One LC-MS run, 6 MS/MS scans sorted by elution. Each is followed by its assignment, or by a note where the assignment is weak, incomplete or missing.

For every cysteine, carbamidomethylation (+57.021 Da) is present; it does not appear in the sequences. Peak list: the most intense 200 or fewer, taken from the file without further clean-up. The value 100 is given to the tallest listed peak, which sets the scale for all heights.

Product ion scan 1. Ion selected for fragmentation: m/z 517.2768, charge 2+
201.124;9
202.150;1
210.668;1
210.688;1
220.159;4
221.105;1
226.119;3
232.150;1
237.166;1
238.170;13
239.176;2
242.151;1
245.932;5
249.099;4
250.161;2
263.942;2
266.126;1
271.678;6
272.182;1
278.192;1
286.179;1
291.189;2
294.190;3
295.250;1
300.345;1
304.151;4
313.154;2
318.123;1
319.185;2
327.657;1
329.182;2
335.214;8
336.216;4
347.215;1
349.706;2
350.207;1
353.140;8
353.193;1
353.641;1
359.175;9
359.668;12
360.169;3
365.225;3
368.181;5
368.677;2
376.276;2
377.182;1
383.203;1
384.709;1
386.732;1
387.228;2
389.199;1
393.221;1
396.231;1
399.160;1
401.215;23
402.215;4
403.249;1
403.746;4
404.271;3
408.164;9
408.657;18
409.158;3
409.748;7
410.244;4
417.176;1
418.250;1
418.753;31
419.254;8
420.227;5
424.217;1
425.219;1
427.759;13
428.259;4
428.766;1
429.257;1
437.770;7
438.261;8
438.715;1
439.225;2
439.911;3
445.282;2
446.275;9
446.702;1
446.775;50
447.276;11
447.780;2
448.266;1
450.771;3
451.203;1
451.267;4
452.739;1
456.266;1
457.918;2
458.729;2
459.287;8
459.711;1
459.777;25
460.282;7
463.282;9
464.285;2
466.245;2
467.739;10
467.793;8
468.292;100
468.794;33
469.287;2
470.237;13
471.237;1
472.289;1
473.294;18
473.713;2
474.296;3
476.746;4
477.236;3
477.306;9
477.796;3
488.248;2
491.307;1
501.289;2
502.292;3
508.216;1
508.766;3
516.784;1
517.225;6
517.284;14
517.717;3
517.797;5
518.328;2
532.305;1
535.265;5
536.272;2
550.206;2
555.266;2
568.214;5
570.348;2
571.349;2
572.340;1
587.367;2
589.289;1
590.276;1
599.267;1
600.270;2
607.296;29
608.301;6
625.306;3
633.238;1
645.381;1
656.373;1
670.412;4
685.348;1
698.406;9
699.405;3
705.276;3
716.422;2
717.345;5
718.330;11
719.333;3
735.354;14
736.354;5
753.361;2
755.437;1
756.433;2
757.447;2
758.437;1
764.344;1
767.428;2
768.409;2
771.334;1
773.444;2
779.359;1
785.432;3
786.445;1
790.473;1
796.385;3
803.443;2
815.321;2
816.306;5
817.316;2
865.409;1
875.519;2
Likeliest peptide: R(+6.02)QLS(+79.97)PQSK(+4.03)
Confidence: highly likely
Other possibilities: none found
Modifications: a heavy SILAC label on R1, phosphorylation on S4 and a SILAC label on K8 | Monoisotopic mass: 1032.5362 Da | Bonds covered: 4 of 7 | Stretches of unproven order: R1-Q2, P5-Q6, S7-K8
Ion assignments: 238.170 is y2 +SK(+4.03); 463.282 is y4 +PQ; 291.189 is b2 +R(+6.02)Q; 404.271 is b3 +L; 796.385 is b6 +S(+79.97)PQ; 220.159 is y2-H2O; 532.305 is y5-H3PO4; 645.381 is y6-H3PO4; 773.444 is y7-H3PO4; 387.228 is y7-H3PO4^2; 473.294 is b4-H3PO4; 570.348 is b5-H3PO4; 698.406 is b6-H3PO4; 779.359 is b6-NH3; 349.706 is b6-H3PO4^2; 785.432 is b7-H3PO4; 865.409 is b7-H2O; 393.221 is b7-H3PO4^2; 376.276 is a3; 468.292 is prec-H3PO4^2; 508.766 is prec-NH3^2; 313.154 is int PQS; 239.176 is y2 isotope; 350.207 is b6-H3PO4^2 isotope; 464.285 is y4 isotope; 468.794 is prec-H3PO4^2 isotope; 474.296 is b4-H3PO4 isotope; 699.405 is b6-H3PO4 isotope

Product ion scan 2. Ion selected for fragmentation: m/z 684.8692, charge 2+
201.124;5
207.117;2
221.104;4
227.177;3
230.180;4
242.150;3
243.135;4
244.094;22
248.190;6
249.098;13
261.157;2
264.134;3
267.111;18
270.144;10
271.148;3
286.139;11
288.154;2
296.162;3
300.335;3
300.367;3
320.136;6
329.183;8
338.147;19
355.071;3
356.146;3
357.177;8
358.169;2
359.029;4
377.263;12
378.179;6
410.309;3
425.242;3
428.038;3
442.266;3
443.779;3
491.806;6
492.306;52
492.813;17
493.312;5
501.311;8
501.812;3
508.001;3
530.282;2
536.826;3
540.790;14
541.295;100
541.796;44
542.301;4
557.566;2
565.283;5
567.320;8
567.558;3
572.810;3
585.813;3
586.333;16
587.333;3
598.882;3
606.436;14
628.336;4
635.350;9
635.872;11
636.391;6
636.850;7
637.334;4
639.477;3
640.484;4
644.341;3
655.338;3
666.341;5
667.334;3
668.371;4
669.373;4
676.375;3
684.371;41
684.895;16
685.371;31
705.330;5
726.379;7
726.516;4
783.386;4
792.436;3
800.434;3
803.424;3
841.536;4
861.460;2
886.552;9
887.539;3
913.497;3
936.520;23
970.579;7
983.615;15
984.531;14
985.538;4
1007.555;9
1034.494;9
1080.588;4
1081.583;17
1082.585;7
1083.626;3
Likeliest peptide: SSLPPNS(+79.97)PK(+4.03)PVR(+6.02)
Confidence: about even
Other possibilities: none found
Ion assignments: 377.263 is y3 +PVR(+6.02); 606.436 is y5 +PK(+4.03); 984.531 is y8 +PNS(+79.97); 1081.583 is y9 +P; 541.295 is y9^2; 288.154 is b3 +SSL; 886.552 is y8-H3PO4; 443.779 is y8-H3PO4^2; 983.615 is y9-H3PO4; 492.306 is y9-H3PO4^2; 270.144 is b3-H2O; 705.330 is int PPNS(+79.97)PK(+4.03); 271.148 is b3-H2O isotope; 541.796 is y9^2 isotope; 542.301 is y9^2 2nd isotope; 985.538 is y8 isotope; 1082.585 is y9 isotope

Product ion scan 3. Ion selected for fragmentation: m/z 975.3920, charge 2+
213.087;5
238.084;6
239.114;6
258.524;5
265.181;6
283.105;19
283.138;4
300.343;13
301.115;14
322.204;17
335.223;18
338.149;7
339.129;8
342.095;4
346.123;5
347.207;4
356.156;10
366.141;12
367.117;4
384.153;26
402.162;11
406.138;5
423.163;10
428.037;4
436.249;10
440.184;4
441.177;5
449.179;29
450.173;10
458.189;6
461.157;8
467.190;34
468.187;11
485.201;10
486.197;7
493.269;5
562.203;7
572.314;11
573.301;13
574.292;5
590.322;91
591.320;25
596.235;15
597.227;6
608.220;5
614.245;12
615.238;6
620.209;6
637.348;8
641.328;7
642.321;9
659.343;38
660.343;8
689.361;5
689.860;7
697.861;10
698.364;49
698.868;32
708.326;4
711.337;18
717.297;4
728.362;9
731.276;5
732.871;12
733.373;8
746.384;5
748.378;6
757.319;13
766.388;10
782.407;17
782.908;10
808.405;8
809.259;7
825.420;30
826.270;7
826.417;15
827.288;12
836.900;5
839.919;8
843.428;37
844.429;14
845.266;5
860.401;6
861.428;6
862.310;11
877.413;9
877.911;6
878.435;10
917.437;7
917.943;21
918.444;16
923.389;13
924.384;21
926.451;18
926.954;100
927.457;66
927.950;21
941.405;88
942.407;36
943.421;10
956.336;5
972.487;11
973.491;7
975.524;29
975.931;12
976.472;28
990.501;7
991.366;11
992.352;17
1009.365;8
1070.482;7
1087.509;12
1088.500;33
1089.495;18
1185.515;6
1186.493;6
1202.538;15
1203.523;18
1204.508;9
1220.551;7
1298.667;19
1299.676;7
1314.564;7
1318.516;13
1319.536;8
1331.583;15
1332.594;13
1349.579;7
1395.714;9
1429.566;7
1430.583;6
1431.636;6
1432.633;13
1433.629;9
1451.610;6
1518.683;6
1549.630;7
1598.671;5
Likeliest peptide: EGNTTEDDFPSS(+79.97)PGNGNK(+4.03)
Confidence: almost certain
Other possibilities: none found
Modifications: phosphorylation on S12 and a SILAC label on K18 | Monoisotopic mass: 1948.7626 Da | Bonds covered: 11 of 17 | Stretches of unproven order: E1-N3, T5-E6, P10-S11, N17-K18
Ion assignments: 265.181 is y2 +NK(+4.03); 322.204 is y3 +G; 436.249 is y4 +N; 493.269 is y5 +G; 590.322 is y6 +P; 757.319 is y7 +S(+79.97); 941.405 is y9 +PS; 1318.516 is y12 +DDF; 301.115 is b3 +EGN; 402.162 is b4 +T; 862.310 is b8; 1009.365 is b9 +F; 573.301 is y6-NH3; 659.343 is y7-H3PO4; 746.384 is y8-H3PO4; 843.428 is y9-H3PO4; 923.389 is y9-H2O; 924.384 is y9-NH3; 990.501 is y10-H3PO4; 1220.551 is y12-H3PO4; 1349.579 is y13-H3PO4; 1429.566 is y13-H2O; 283.105 is b3-H2O; 384.153 is b4-H2O; 485.201 is b5-H2O; 614.245 is b6-H2O; 991.366 is b9-H2O; 992.352 is b9-NH3; 346.123 is int TED; 620.209 is int PSS(+79.97)PGN; 591.320 is y6 isotope; 660.343 is y7-H3PO4 isotope; 844.429 is y9-H3PO4 isotope; 942.407 is y9 isotope

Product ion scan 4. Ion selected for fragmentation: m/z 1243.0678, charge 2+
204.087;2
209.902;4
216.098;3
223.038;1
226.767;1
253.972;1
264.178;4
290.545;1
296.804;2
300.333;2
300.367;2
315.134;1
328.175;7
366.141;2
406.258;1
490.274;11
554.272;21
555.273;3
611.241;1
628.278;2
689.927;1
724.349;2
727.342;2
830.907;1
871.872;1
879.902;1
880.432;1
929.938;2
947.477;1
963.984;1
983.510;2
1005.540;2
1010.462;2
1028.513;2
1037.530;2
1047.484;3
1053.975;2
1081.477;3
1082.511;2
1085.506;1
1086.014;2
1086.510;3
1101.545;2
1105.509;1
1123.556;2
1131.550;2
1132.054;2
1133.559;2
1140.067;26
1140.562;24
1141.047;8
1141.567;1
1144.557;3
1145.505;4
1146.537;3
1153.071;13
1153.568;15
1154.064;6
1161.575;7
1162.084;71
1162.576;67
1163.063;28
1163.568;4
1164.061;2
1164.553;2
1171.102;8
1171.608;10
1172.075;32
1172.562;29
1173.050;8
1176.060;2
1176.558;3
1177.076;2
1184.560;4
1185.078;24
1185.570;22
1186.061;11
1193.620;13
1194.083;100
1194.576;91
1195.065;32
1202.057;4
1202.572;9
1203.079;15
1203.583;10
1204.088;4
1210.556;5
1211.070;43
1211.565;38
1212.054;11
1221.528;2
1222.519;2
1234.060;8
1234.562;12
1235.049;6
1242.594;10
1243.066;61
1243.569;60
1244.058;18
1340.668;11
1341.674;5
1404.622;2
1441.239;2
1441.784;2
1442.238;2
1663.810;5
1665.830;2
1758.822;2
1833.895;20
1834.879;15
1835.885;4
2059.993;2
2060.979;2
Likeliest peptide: ANEAGGQVGPEAPR(+6.02)PPETS(+79.97)PEM(+15.99)R(+6.02)
Confidence: highly likely
Other possibilities: none found
Modifications: a heavy SILAC label on R14, phosphorylation on S19, oxidation on M22 and a heavy SILAC label on R23 | Monoisotopic mass: 2484.1143 Da | Bonds covered: 9 of 22 | Stretches of unproven order: A1-E3, A4-Q7, G9-E11, P13-R14, P15-E17, T18-S19, P20-E21, M22-R23
Ion assignments: 328.175 is y2 +M(+15.99)R(+6.02); 554.272 is y4 +PE; 1404.622 is y11; 1758.822 is y15; 879.902 is y15^2; 315.134 is b3 +ANE; 628.278 is b7; 727.342 is b8 +V; 1010.462 is b11 +GPE; 1081.477 is b12 +A; 1340.668 is b14 +PR(+6.02); 1663.810 is b17 +PPE; 264.178 is y2-CH4SO; 490.274 is y4-CH4SO; 724.349 is y6-H3PO4; 1047.484 is y9-H3PO4; 830.907 is y15-H3PO4^2; 880.432 is y16-H3PO4^2; 1101.545 is y21-H3PO4^2; 611.241 is b7-NH3; 1833.895 is b19-H3PO4; 2059.993 is b21-H3PO4; 1194.083 is prec-H3PO4^2; 1211.070 is prec-CH4SO^2; 1234.060 is prec-H2O^2; 1243.066 is prec^2; 555.273 is y4 isotope; 1194.576 is prec-H3PO4^2 isotope; 1211.565 is prec-CH4SO^2 isotope; 1234.562 is prec-H2O^2 isotope; 1243.569 is prec^2 isotope; 1341.674 is b14 isotope

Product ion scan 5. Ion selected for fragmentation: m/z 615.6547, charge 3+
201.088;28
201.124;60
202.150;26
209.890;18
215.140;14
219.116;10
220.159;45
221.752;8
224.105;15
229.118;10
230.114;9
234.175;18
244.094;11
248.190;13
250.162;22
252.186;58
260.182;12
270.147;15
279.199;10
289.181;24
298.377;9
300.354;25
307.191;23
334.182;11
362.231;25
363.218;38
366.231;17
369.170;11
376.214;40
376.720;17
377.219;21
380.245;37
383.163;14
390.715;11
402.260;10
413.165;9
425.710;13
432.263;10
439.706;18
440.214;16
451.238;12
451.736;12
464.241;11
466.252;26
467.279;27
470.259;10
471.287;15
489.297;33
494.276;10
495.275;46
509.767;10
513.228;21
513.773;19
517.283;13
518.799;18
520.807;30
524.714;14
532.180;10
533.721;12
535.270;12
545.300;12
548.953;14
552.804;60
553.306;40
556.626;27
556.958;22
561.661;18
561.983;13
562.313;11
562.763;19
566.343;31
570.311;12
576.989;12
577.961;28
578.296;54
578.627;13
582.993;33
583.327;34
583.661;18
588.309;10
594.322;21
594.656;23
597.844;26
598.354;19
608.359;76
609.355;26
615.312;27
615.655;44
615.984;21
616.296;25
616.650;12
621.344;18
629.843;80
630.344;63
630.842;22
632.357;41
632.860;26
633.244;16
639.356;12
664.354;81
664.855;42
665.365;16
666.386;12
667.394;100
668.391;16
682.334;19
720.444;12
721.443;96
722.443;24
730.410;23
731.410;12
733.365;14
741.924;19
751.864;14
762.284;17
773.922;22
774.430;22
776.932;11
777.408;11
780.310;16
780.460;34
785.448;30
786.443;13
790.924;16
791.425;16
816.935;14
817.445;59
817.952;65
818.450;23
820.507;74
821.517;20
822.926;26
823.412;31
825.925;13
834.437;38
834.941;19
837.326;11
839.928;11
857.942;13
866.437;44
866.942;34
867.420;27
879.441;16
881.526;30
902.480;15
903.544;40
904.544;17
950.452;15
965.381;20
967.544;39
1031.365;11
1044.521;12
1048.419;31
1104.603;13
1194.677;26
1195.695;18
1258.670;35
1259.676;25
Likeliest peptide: ISSK(+4.03)S(+79.97)PGHM(+15.99)VILDQTK(+4.03)
Confidence: almost certain
Other possibilities: none found
Modifications: a SILAC label on K4, phosphorylation on S5, oxidation on M9 and a SILAC label on K16 | Monoisotopic mass: 1843.9355 Da | Bonds covered: 11 of 15 | Stretches of unproven order: S3-S5, P6-G7, T15-K16
Ion assignments: 252.186 is y2 +TK(+4.03); 380.245 is y3 +Q; 495.275 is y4 +D; 608.359 is y5 +L; 721.443 is y6 +I; 820.507 is y7 +V; 967.544 is y8 +M(+15.99); 1104.603 is y9 +H; 552.804 is y9^2; 1258.670 is y11 +PG; 629.843 is y11^2; 822.926 is y14^2 +SK(+4.03)S(+79.97); 866.437 is y15^2 +S; 577.961 is y15^3; 201.124 is b2 +IS; 439.706 is b8^2; 513.228 is b9^2 +M(+15.99); 562.763 is b10^2 +V; 733.365 is b13^2 +ILD; 234.175 is y2-H2O; 362.231 is y3-H2O; 363.218 is y3-NH3; 903.544 is y8-CH4SO; 520.807 is y9-CH4SO^2; 1194.677 is y11-CH4SO; 597.844 is y11-CH4SO^2; 664.354 is y12-H3PO4^2; 730.410 is y13-H3PO4^2; 773.922 is y14-H3PO4^2; 790.924 is y14-CH4SO^2; 817.445 is y15-H3PO4^2; 834.437 is y15-CH4SO^2; 270.147 is b3-H2O; 402.260 is b4-H2O; 489.297 is b5-H3PO4; 390.715 is b8-H3PO4^2; 464.241 is b9-H3PO4^2; 513.773 is b10-H3PO4^2; 570.311 is b11-H3PO4^2; 582.993 is prec-H3PO4^3; 594.322 is prec-CH4SO^3; 615.655 is prec^3; 202.150 is int SK(+4.03)-H2O; 220.159 is int SK(+4.03); 229.118 is int LD; 230.114 is int QT; 244.094 is int DQ; 289.181 is int SSK(+4.03)-H2O; 307.191 is int SSK(+4.03); 470.259 is int ILDQ; 553.306 is y9^2 isotope; 578.296 is y15^3 isotope; 578.627 is y15^3 2nd isotope; 583.327 is prec-H3PO4^3 isotope; 583.661 is prec-H3PO4^3 2nd isotope; 594.656 is prec-CH4SO^3 isotope; 615.984 is prec^3 isotope; 630.344 is y11^2 isotope; 630.842 is y11^2 2nd isotope; 664.855 is y12-H3PO4^2 isotope; 722.443 is y6 isotope; 774.430 is y14-H3PO4^2 isotope; 791.425 is y14-CH4SO^2 isotope; 817.952 is y15-H3PO4^2 isotope; 818.450 is y15-H3PO4^2 2nd isotope; 821.517 is y7 isotope; 834.941 is y15-CH4SO^2 isotope; 866.942 is y15^2 isotope; 904.544 is y8-CH4SO isotope; 1259.676 is y11 isotope

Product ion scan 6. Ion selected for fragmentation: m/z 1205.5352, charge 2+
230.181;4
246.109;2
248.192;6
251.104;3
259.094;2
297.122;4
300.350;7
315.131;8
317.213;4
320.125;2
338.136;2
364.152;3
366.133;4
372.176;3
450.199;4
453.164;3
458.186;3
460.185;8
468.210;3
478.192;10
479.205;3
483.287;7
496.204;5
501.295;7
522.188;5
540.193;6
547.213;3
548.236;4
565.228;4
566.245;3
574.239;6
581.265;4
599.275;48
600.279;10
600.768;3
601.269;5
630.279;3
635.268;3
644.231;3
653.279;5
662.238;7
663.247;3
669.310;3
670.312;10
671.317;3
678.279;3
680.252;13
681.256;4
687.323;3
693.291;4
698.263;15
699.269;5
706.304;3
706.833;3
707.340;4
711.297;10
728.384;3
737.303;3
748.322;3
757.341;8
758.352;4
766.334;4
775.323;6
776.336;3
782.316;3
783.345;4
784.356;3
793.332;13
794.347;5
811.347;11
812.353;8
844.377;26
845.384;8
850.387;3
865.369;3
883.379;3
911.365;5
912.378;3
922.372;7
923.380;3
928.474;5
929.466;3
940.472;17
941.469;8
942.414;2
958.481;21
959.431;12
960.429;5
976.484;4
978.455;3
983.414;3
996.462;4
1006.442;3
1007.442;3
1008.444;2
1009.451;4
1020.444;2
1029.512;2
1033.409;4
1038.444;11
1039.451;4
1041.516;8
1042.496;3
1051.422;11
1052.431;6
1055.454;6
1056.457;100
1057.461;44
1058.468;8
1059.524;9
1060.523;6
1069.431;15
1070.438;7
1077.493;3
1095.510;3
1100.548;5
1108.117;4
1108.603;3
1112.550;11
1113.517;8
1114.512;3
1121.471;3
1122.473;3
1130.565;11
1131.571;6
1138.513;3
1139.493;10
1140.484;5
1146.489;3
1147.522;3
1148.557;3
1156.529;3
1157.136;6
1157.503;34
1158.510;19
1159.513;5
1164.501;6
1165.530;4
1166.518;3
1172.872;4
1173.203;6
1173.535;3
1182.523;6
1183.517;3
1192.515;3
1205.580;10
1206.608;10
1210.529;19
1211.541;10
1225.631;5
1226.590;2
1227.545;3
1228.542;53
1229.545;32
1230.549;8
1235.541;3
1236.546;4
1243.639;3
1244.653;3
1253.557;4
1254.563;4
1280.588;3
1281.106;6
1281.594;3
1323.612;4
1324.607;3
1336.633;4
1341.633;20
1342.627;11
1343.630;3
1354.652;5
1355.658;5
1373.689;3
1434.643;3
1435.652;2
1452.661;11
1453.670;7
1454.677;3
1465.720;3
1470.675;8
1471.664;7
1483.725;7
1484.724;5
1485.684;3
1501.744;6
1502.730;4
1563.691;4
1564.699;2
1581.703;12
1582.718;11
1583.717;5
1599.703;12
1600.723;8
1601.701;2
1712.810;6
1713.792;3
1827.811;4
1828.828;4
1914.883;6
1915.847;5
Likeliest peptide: SASSYSDIEEIATPDSSAPSS(+79.97)PK(+4.03)
Confidence: highly likely
Other possibilities: none found
Modifications: phosphorylation on S21 and a SILAC label on K23 | Monoisotopic mass: 2409.0410 Da | Bonds covered: 15 of 22 | Stretches of unproven order: S1-S3, S4-Y5, P14-D15, P19-S21, P22-K23
Ion assignments: 248.192 is y2 +PK(+4.03); 599.275 is y5 +PSS(+79.97); 670.312 is y6 +A; 757.341 is y7 +S; 844.377 is y8 +S; 1056.457 is y10 +PD; 1157.503 is y11 +T; 1228.542 is y12 +A; 1341.633 is y13 +I; 1470.675 is y14 +E; 1599.703 is y15 +E; 1712.810 is y16 +I; 1827.811 is y17 +D; 246.109 is b3 +SAS; 496.204 is b5 +SY; 698.263 is b7 +SD; 811.347 is b8 +I; 1069.431 is b10 +EE; 1182.523 is b11 +I; 1253.557 is b12 +A; 230.181 is y2-H2O; 317.213 is y3-H3PO4; 501.295 is y5-H3PO4; 581.265 is y5-H2O; 653.279 is y6-NH3; 958.481 is y10-H3PO4; 1038.444 is y10-H2O; 1059.524 is y11-H3PO4; 1139.493 is y11-H2O; 1130.565 is y12-H3PO4; 1210.529 is y12-H2O; 1243.639 is y13-H3PO4; 1323.612 is y13-H2O; 1452.661 is y14-H2O; 1501.744 is y15-H3PO4; 1581.703 is y15-H2O; 315.131 is b4-H2O; 478.192 is b5-H2O; 565.228 is b6-H2O; 680.252 is b7-H2O; 793.332 is b8-H2O; 922.372 is b9-H2O; 1051.422 is b10-H2O; 1164.501 is b11-H2O; 1235.541 is b12-H2O; 468.210 is a5; 1156.529 is prec-H3PO4^2; 251.104 is int SY; 259.094 is int EE; 320.125 is int SSY-H2O; 338.136 is int SSY; 366.133 is int YSD; 372.176 is int IEE; 453.164 is int SYSD; 458.186 is int PDSSA; 600.279 is y5 isotope; 671.317 is y6 isotope; 681.256 is b7-H2O isotope; 699.269 is b7 isotope; 812.353 is b8 isotope; 845.384 is y8 isotope; 923.380 is b9-H2O isotope; 1039.451 is y10-H2O isotope; 1052.431 is b10-H2O isotope; 1057.461 is y10 isotope; 1058.468 is y10 2nd isotope; 1060.523 is y11-H3PO4 isotope; 1070.438 is b10 isotope; 1131.571 is y12-H3PO4 isotope; 1158.510 is y11 isotope; 1159.513 is y11 2nd isotope; 1183.517 is b11 isotope; 1211.541 is y12-H2O isotope; 1229.545 is y12 isotope; 1230.549 is y12 2nd isotope; 1236.546 is b12-H2O isotope; 1254.563 is b12 isotope; 1324.607 is y13-H2O isotope; 1342.627 is y13 isotope; 1343.630 is y13 2nd isotope; 1453.670 is y14-H2O isotope; 1454.677 is y14-H2O 2nd isotope; 1582.718 is y15-H2O isotope; 1583.717 is y15-H2O 2nd isotope; 1828.828 is y17 isotope

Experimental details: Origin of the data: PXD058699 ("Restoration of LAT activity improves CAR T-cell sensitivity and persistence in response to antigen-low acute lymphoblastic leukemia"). The sample was prepared from Homo sapiens. Sample details: strain: Jurkat (CD22BBz CAR clone) co-incubated with NALM6; material: cells; time: 15 min co-incubation; extract: phosphopeptides (TiO2 and Fe-NTA enrichment); fraction: high pH fraction 11. Enzymatic digestion was performed using trypsin. Measured on Q Exactive HF-X (HCD).